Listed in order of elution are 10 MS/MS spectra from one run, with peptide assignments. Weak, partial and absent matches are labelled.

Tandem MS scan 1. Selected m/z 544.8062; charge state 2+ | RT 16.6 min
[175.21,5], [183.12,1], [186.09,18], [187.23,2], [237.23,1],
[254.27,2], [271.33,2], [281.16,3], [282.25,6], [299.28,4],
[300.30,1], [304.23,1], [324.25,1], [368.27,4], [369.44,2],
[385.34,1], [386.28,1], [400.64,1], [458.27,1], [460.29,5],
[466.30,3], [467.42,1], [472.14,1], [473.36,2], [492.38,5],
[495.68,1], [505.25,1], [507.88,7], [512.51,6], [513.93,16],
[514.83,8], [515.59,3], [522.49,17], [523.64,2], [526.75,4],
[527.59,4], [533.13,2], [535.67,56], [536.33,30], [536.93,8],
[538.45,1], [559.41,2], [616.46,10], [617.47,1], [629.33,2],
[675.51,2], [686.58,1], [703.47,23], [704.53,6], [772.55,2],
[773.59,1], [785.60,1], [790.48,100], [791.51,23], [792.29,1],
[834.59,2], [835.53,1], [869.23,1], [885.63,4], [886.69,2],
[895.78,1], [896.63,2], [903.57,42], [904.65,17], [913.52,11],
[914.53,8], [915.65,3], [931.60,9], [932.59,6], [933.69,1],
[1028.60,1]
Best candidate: [+57.0215]-KISSGVGVER (likely) / K[+57.0215]ISSGVGVER (long shot)
Peaks accounted for (first sequence): 175.21: y1 | 460.29: y4 | 616.46: y6 | 703.47: y7 | 790.48: y8 | 903.57: y9 | 186.09: b1 | 299.28: b2 | 885.63: y9-H2O | 281.16: b2-H2O | 282.25: b2-NH3 | 368.27: b3-H2O | 271.33: a2 | 535.67: prec-H2O++ | 617.47: y6 M+1 | 704.53: y7 M+1 | 791.51: y8 M+1 | 886.69: y9-H2O M+1 | 904.65: y9 M+1

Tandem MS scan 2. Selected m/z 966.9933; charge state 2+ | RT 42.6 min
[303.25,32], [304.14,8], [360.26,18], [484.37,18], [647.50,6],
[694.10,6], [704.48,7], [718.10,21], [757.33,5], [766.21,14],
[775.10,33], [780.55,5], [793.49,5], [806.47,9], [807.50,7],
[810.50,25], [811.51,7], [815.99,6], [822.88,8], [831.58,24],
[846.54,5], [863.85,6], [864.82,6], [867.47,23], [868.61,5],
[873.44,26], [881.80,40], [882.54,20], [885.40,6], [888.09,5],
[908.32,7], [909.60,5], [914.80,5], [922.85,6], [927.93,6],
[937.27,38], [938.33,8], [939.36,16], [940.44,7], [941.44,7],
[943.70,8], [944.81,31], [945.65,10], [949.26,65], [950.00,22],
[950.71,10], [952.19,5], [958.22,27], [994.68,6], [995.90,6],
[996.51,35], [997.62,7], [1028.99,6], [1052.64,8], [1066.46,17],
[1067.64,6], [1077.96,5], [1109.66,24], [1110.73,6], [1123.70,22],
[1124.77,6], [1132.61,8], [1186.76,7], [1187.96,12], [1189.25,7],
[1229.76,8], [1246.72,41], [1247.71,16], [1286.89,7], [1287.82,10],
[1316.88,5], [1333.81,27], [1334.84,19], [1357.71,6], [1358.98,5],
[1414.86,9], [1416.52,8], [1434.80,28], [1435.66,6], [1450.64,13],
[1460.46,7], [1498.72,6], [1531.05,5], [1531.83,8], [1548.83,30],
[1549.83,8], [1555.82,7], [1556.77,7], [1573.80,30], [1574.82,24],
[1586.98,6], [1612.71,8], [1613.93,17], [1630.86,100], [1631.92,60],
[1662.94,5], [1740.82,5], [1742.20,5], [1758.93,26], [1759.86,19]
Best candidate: GITINTSHIE[+57.0215]YQTDKR (long shot) / GITINTSHIEYQTDK[+57.0215]R (long shot) / GITINTSHIEYQTD[+57.0215]KR (long shot)
Peaks accounted for (first sequence): 303.25: y2 | 647.50: y5 | 810.50: y6 | 996.51: y7 | 1109.66: y8 | 1246.72: y9 | 1333.81: y10 | 1434.80: y11 | 718.10: y11++ | 1548.83: y12 | 775.10: y12++ | 831.58: y13++ | 881.80: y14++ | 1123.70: b10 | 1414.86: b12 | 1630.86: b14 | 1758.93: b15 | 793.49: y6-NH3 | 1229.76: y9-NH3 | 1531.83: y12-NH3 | 806.47: b8-H2O | 1498.72: b13-NH3 | 1613.93: b14-NH3 | 909.60: a9 | 958.22: prec-H2O++ | 811.51: y6 M+1 | 997.62: y7 M+1 | 1110.73: y8 M+1 | 1124.77: b10 M+1 | 1247.71: y9 M+1 | 1334.84: y10 M+1 | 1435.66: y11 M+1 | 1549.83: y12 M+1 | 1631.92: b14 M+1 | 1759.86: b15 M+1

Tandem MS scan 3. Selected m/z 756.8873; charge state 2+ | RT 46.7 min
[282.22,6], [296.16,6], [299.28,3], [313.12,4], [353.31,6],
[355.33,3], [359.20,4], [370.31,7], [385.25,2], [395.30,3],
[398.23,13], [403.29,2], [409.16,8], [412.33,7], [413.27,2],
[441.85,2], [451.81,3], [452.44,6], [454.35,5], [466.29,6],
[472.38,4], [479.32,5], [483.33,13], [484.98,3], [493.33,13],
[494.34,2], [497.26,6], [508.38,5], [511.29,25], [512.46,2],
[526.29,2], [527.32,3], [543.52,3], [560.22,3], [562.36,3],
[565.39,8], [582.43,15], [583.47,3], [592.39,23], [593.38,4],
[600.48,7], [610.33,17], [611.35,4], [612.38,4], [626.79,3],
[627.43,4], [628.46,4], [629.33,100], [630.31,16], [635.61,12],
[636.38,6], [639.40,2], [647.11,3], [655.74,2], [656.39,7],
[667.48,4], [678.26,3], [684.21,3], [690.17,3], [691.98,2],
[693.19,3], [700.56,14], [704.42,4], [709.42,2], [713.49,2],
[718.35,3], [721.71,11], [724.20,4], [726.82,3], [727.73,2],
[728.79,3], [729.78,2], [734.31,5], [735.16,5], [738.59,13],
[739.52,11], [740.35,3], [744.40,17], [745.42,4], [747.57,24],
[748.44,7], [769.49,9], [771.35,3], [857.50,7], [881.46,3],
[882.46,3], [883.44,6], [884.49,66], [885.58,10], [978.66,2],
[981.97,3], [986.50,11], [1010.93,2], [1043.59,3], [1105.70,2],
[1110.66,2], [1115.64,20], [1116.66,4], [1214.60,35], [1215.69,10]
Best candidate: IK[+57.0215]VEELDPENNR (toss-up) / [+57.0215]-IKVEELDPENNR (long shot)
Peaks accounted for (first sequence): 403.29: y3 | 629.33: y5 | 744.40: y6 | 857.50: y7 | 986.50: y8 | 1115.64: y9 | 1214.60: y10 | 700.56: y11++ | 299.28: b2 | 398.23: b3 | 527.32: b4 | 656.39: b5 | 769.49: b6 | 884.49: b7 | 1110.66: b9 | 282.22: b2-NH3 | 639.40: b5-NH3 | 370.31: a3 | 630.31: y5 M+1 | 745.42: y6 M+1 | 885.58: b7 M+1 | 1116.66: y9 M+1 | 1215.69: y10 M+1

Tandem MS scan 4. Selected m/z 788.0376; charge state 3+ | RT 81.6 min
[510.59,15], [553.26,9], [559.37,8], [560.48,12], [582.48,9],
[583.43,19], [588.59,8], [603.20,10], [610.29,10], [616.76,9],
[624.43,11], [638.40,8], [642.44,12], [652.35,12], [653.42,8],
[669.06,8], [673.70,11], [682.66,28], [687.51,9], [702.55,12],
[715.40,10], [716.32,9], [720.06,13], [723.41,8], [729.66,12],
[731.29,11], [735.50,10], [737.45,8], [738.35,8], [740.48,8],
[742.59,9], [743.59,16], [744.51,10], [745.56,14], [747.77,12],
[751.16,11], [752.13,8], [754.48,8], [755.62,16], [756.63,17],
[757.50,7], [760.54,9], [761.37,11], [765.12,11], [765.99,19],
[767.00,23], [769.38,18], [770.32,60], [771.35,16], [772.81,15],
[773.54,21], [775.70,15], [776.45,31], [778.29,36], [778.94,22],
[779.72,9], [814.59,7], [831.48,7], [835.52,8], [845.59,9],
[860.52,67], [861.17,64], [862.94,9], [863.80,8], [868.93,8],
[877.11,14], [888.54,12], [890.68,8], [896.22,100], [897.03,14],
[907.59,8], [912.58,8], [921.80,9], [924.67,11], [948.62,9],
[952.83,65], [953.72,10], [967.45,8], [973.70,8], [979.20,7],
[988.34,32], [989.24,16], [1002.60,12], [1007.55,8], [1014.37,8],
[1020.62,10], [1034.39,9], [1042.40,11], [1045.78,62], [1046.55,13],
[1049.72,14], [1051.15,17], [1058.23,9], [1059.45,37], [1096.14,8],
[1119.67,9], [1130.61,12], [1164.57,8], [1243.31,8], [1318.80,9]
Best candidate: [+57.0215]-YKEDGTGLVVLAGNDYGM[+15.9949]GSSR (long shot) / YK[+57.0215]EDGTGLVVLAGNDYGM[+15.9949]GSSR (long shot) / YKED[+57.0215]GTGLVVLAGNDYGM[+15.9949]GSSR (long shot) / YKE[+57.0215]DGTGLVVLAGNDYGM[+15.9949]GSSR (long shot)
Peaks accounted for (first sequence): 553.26: y5 | 610.29: y6 | 888.54: y8 | 1059.45: y10 | 778.29: y15++ | 1020.62: b9 | 1119.67: b10 | 560.48: b10++ | 616.76: b11++ | 652.35: b12++ | 979.20: b18++ | 1051.15: b20++ | 723.41: a6 | 1007.55: y20++ or b19++

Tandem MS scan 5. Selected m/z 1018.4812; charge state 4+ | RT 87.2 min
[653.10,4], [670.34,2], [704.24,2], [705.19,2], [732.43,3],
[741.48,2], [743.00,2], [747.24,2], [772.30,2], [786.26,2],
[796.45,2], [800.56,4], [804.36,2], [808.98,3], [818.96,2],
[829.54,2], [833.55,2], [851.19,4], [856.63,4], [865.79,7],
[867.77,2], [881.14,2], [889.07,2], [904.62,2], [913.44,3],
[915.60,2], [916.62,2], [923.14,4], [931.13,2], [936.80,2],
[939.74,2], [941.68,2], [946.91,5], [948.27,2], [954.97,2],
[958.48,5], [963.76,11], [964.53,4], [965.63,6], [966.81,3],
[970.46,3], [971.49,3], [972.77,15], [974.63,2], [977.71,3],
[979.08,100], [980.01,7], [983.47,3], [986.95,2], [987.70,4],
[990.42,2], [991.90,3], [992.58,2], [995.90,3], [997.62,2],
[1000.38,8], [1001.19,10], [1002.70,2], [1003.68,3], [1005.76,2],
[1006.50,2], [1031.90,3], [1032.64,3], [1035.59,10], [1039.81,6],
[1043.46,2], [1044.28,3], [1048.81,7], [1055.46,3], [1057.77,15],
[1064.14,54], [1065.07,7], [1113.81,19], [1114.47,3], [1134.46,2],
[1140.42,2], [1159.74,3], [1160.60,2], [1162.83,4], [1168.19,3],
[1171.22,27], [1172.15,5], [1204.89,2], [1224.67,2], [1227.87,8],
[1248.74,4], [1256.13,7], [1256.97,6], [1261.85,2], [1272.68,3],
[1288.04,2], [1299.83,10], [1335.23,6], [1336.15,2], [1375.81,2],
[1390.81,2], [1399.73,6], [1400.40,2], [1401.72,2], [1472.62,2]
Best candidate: YYNKYPTTQIEASGLDVGLPEGQM[+15.9949]GNSEVGHMNIGAGR picked at isotope +1 (toss-up) / YYNKYPTTQIEASGLDVGLPEGQMGNSEVGHM[+15.9949]NIGAGR picked at isotope +1 (long shot)
Peaks accounted for (first sequence): 979.08: y19++ | 1035.59: y20++ | 1064.14: y21++ | 1171.22: y23++ | 1299.83: y26++ | 732.43: b5 | 829.54: b6 | 1272.68: b10 | 1472.62: b12 | 972.77: b17++ | 1001.19: b18++ | 1057.77: b19++ | 963.76: b17-H2O++ | 1113.81: y22++ or y33+++

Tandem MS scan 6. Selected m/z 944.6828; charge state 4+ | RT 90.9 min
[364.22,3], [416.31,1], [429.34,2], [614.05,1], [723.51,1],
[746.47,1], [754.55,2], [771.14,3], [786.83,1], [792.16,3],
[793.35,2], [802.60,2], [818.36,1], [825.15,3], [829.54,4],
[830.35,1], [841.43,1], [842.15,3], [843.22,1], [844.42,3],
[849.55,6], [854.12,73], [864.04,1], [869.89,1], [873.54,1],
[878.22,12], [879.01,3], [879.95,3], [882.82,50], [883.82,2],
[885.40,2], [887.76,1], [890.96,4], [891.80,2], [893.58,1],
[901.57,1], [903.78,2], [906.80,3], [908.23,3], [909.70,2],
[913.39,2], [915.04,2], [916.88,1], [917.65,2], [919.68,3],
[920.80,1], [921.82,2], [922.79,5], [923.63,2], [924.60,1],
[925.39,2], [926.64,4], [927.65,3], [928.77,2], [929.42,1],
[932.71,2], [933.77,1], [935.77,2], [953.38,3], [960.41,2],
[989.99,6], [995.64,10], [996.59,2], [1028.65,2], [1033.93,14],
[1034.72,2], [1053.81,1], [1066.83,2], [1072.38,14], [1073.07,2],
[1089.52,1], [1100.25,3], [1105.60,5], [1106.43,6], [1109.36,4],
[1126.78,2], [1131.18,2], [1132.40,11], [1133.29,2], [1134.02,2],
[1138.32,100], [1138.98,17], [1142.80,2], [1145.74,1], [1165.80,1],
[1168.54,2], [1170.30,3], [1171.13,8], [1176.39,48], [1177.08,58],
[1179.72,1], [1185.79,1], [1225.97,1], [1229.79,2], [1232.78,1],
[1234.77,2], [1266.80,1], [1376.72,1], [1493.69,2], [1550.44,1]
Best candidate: TFDPTDDQGQFFDRGESYQPVIFYHDEHQKK picked at isotope +1 (toss-up) / TFDPTDDQGQFFDRGESYQPVIFYHDEHQ[+0.9840]KK (long shot) / TFDPTDDQGQFFDRGESYQ[+0.9840]PVIFYHDEHQKK (long shot)
Peaks accounted for (first sequence): 771.14: y12++ | 1131.18: y18++ | 890.96: y21+++ | 995.64: y24+++ | 1033.93: y25+++ | 1138.32: y28+++ | 1176.39: y29+++ | 364.22: b3 | 792.16: b7

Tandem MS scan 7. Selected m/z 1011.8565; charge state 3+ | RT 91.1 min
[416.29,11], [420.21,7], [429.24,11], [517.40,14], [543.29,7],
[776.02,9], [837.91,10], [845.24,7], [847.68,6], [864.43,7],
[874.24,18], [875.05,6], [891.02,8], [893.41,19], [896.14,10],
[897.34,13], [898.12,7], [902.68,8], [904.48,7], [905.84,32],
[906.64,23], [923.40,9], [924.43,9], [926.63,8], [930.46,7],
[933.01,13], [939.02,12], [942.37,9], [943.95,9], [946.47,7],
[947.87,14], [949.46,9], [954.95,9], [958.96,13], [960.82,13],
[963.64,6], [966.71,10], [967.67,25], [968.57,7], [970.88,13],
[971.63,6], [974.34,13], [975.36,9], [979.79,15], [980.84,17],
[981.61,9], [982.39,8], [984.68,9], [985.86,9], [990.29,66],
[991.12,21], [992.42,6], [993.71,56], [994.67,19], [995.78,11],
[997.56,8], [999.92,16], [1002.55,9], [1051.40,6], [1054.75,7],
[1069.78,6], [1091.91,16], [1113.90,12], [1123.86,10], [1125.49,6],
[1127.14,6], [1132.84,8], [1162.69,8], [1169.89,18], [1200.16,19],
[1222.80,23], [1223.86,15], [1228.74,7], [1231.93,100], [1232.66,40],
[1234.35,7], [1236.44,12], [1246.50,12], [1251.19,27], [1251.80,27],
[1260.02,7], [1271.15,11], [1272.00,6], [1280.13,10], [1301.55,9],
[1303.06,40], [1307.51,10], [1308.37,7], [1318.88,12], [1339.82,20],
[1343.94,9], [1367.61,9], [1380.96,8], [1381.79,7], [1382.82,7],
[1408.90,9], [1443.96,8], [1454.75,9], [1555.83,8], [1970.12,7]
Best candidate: LLESKPVQ[+0.9840]IVDVRTDEETAM[+15.9949]GYIPNAK (toss-up) / LLESKPVQIVDVRTDEETAM[+15.9949]GYIPNAK picked at isotope +1 (long shot) / LLESKPVQIVDVRTDEETAM[+15.9949]GYIPN[+0.9840]AK (long shot)
Peaks accounted for (first sequence): 429.24: y4 | 980.84: y9 | 1454.75: y13 | 1555.83: y14 | 905.84: y16++ | 1069.78: y19++ | 1231.93: y22++ | 1303.06: b23++ | 1408.90: b25++ | 847.68: y15-H2O++ | 1339.82: y12 or y24++

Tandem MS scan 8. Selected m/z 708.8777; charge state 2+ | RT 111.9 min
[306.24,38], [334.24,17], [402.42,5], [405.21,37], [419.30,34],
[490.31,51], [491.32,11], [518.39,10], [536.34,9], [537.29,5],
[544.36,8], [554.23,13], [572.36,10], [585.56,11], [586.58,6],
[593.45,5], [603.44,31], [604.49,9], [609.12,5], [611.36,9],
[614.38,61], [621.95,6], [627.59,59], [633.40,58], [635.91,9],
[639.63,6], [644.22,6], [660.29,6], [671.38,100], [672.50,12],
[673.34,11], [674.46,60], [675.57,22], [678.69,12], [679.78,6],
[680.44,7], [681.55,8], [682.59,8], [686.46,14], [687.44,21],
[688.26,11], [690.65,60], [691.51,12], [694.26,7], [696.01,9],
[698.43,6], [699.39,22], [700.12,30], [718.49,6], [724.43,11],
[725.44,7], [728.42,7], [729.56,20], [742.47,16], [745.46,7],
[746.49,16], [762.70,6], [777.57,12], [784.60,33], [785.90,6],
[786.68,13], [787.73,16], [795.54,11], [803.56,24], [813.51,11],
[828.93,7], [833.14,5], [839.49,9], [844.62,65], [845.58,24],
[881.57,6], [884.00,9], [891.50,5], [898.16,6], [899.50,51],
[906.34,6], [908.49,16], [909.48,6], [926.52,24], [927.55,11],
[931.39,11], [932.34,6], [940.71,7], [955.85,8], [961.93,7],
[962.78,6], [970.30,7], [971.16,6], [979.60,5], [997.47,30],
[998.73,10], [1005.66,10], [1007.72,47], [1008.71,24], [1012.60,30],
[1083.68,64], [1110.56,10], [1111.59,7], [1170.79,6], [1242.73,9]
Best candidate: [+57.0215]-YLALDLGPDNIR (likely)
Peaks accounted for: 402.42: y3 | 614.38: y5 | 671.38: y6 | 784.60: y7 | 899.50: y8 | 1012.60: y9 | 1083.68: y10 | 334.24: b2 | 405.21: b3 | 518.39: b4 | 633.40: b5 | 746.49: b6 | 803.56: b7 | 1242.73: b11 | 881.57: y8-H2O | 728.42: b6-H2O | 997.47: b9-H2O | 306.24: a2 | 490.31: a4 | 718.49: a6 | 700.12: prec-H2O++ | 672.50: y6 M+1

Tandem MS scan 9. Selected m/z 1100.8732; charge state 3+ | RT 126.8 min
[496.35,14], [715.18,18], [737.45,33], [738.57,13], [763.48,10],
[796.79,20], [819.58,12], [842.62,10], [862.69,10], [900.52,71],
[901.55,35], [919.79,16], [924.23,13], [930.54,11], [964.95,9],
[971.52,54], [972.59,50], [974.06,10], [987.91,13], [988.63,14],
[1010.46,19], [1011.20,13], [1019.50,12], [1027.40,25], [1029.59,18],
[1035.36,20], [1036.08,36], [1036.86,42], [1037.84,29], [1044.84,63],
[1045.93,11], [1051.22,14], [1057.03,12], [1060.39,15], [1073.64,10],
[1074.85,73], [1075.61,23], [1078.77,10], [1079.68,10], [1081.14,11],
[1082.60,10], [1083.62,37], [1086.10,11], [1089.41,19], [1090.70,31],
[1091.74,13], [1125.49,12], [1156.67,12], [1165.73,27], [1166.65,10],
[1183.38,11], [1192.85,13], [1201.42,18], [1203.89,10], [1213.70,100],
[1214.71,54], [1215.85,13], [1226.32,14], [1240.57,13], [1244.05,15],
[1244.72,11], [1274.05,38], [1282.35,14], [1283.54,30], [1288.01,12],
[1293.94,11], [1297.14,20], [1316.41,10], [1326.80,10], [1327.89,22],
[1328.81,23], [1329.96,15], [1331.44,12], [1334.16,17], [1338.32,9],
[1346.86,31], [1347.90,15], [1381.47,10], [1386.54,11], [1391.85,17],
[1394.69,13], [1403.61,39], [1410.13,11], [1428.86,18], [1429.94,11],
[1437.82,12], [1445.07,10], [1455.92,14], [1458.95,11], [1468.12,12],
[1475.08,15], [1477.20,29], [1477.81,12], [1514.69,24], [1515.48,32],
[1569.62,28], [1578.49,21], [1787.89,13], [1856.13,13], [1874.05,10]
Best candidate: ATNALKESN[+0.9840]GLIDSVTDDEILEAYQLM[+15.9949]TTK (likely) / ATN[+0.9840]ALKESNGLIDSVTDDEILEAYQLM[+15.9949]TTK (long shot)
Peaks accounted for (first sequence): 496.35: y4 | 737.45: y6 | 900.52: y7 | 971.52: y8 | 1326.80: y11 | 1455.92: y12 | 930.54: b9 | 1328.81: b13 | 1165.73: b22++ | 1201.42: b23++ | 1346.86: b25++ | 1403.61: b26++ | 1437.82: y12-H2O | 1156.67: b22-H2O++ | 1044.84: y18++ or b20++ | 1082.60: b11-H2O or y9-H2O | 1213.70: y10 or b12 | 738.57: y6 M+1 | 901.55: y7 M+1 | 1329.96: b13 M+1

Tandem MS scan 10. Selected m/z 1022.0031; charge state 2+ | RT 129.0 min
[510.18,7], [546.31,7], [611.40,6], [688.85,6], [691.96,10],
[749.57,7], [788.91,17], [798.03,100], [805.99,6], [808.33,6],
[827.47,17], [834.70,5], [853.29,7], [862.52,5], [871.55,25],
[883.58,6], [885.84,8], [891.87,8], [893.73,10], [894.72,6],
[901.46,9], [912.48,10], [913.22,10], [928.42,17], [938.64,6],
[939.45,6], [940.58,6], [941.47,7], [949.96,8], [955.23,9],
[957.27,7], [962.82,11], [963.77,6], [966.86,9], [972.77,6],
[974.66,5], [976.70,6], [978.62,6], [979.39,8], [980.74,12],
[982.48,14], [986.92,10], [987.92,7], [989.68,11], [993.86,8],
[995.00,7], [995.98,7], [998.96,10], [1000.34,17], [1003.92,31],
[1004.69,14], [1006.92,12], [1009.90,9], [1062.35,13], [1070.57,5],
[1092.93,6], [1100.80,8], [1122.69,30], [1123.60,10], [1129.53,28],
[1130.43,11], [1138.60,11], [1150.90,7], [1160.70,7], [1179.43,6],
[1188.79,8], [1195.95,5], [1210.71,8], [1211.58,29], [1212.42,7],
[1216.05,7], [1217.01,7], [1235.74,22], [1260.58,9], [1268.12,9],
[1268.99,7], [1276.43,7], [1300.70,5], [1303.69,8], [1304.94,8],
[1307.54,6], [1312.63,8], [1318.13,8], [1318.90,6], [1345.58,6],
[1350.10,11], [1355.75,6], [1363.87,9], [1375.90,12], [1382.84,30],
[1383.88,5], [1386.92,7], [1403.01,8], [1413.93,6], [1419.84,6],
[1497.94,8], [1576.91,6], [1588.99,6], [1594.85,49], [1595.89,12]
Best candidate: STIFPN[+0.9840]FIGHTFAVYDGR (near certain)
Peaks accounted for: 510.18: y4 | 827.47: y7 | 1122.69: y10 | 1235.74: y11 | 1382.84: y12 | 691.96: y12++ | 1497.94: y13 | 749.57: y13++ | 1594.85: y14 | 798.03: y14++ | 871.55: y15++ | 546.31: b5 | 978.62: b9 | 1363.87: b12 | 1576.91: y14-H2O | 928.42: y8 or y16++ | 1123.60: y10 M+1 | 1383.88: y12 M+1 | 1595.89: y14 M+1

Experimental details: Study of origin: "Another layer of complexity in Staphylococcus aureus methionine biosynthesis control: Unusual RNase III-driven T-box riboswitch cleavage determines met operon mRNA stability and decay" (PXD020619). In terms of species, the sample is from Staphylococcus aureus subsp. aureus str. Newman. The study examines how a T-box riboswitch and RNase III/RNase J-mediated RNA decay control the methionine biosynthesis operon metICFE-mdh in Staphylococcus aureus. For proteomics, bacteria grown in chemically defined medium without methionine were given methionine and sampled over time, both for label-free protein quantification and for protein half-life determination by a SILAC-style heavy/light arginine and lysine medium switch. Sample conditions: strain: Newman; material: cells; medium: chemically defined medium without methionine; treatment: methionine addition after methionine deprivation; dose: 10 mM methionine; time: 60 min after methionine addition; method: Orbitrap Elite, label-free. Protease: trypsin. Fragmentation | CID. Fragment masses are of low resolution, good to about 0.5 m/z.